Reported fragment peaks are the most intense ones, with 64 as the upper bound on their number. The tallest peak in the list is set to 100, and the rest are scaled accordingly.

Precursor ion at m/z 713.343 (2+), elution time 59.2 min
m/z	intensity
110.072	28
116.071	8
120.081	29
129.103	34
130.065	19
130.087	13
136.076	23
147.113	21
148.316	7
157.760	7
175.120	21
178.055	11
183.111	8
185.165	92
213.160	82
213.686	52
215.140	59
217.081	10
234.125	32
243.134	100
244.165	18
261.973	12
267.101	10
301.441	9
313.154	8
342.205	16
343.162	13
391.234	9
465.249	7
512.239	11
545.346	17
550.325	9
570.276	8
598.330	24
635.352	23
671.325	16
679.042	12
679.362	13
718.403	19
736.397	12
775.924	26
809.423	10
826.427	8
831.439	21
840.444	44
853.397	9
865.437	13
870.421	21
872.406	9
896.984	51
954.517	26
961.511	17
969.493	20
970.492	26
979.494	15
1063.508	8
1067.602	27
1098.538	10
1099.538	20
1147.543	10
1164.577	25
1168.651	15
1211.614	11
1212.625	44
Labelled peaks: 147.113: y1+ +K, 244.165: y2+ +P, 391.234: y3+ +F, 635.352: y5+ +PF, 736.397: y6+ +T, 865.437: y7+ +E, 979.494: y8+ +N, 1164.577: y10+ +GQ, 129.103: y1-H2O+, 130.087: y1-NH3+, 718.403: y6-H2O+, 1147.543: y10-NH3+, 234.125: a2+, 120.081: Imm-F
Rank 1: NFGQNETPFFPK, probability 0.99
Modifications: none
Chemical formula: C67H92N16O19
Calculated monoisotopic mass: 1424.6725 Da
Intensity explained: 19%
Protein match: Heterogeneous nuclear ribonucleoprotein U (hnrnpub, Q5RHQ7)
Organism: Danio rerio
Observed mass: 1424.671 Da
Cleavage: one end was not made by the enzyme
Residues whose order the peaks leave open: N1-F2, G3-Q4, P8-F9

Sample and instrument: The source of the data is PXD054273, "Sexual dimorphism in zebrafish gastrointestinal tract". Sample organism: Danio rerio. The sample: material: gastrointestinal tract. Digested with trypsin. The instrument was Q Exactive HF, and the fragmentation method was HCD.